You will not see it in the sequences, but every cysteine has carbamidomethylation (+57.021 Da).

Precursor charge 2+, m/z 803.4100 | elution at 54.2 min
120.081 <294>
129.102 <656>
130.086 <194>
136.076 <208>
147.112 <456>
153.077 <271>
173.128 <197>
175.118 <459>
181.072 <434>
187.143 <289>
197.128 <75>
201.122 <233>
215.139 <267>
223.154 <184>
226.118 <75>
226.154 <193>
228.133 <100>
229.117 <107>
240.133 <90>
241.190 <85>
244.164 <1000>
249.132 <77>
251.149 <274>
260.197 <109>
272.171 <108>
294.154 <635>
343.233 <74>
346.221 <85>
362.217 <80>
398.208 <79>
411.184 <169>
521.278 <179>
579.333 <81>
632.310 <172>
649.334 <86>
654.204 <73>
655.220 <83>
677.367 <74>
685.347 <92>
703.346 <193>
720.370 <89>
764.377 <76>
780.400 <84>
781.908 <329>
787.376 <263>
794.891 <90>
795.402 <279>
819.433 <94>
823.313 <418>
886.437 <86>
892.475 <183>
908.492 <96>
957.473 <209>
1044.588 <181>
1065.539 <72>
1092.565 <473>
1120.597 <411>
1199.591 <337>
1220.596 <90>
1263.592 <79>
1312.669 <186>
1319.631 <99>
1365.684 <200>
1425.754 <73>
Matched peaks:
* 147.112 = y1 +K
* 244.164 = y2 +P
* 343.233 = y3 +V
* 787.376 = y7
* 886.437 = y8 +V
* 957.473 = y9 +A
* 1199.591 = y11 +NQ
* 1312.669 = y12 +L
* 1425.754 = y13 +L
* 181.072 = b1 +(+43.01)-H
* 294.154 = b2 +L
* 521.278 = b4 +LN
* 649.334 = b5 +Q
* 720.370 = b6 +A
* 819.433 = b7 +V
* 1263.592 = b11
* 632.310 = b11^2
* 129.102 = y1-H2O
* 130.086 = y1-NH3
* 226.154 = y2-H2O
* 703.346 = b6-NH3
* 153.077 = a1
* 794.891 = prec-NH3^2
* 228.133 = AVG internal
Top hit: (+43.01)-HLLNQAVGEEEVPK - near certain, 99%
Modified residues: carbamylation on the N-terminus; Calculated mass: 1604.8158 Da; Precursor error: -6.5 ppm; Share of listed intensity explained: 47%; Bond coverage: 10 of 13; Protein: Nuclear speckle splicing regulatory protein 1 (NSRP1, Q9H0G5); Location: 186-199

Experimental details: The sample was sourced from Homo sapiens. The sample: run type: fraction series; strain: HEK293; material: cells; dose: 1 mg peptide; fraction: 02. Proteins were proteolysed with trypsin. The spectra were recorded with HCD fragmentation.